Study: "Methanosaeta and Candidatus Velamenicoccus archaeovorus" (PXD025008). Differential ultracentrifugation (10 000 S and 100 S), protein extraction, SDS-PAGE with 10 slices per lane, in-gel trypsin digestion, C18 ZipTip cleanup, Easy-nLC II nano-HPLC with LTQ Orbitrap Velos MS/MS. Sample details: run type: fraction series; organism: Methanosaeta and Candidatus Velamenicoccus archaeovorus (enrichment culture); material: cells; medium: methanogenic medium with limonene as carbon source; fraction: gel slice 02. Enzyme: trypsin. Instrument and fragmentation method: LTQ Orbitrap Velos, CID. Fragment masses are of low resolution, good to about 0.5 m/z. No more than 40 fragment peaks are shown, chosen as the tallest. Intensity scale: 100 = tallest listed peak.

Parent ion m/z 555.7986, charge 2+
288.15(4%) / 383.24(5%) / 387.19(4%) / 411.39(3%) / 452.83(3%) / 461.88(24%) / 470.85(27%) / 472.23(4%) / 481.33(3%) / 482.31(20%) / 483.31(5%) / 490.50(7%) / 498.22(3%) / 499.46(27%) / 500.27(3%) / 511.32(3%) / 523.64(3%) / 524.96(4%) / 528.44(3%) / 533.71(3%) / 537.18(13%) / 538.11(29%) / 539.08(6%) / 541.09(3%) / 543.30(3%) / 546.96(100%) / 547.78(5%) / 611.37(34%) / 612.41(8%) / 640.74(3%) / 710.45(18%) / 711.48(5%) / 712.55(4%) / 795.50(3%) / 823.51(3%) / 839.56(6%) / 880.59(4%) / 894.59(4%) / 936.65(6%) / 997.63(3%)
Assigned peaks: 288.15 -> y2; 482.31 -> y4; 611.37 -> y5; 710.45 -> y6; 839.56 -> y7; 470.85 -> y8^2; 997.63 -> y9; 499.46 -> y9^2; 500.27 -> b5; 823.51 -> b8; 936.65 -> b9; 461.88 -> y8-18^2; 383.24 -> b4-18; 546.96 -> precursor-18^2; 483.31 -> y4 13C; 612.41 -> y5 13C; 711.48 -> y6 13C
Peptide call: IGTEVEGHLR
How sure: 99%
Mods: none; Explained intensity: 71%; Cleavages seen: 8 of 9; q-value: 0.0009; Precursor neutral mass: 1109.583 Da; Order not shown by the fragments: G7-H8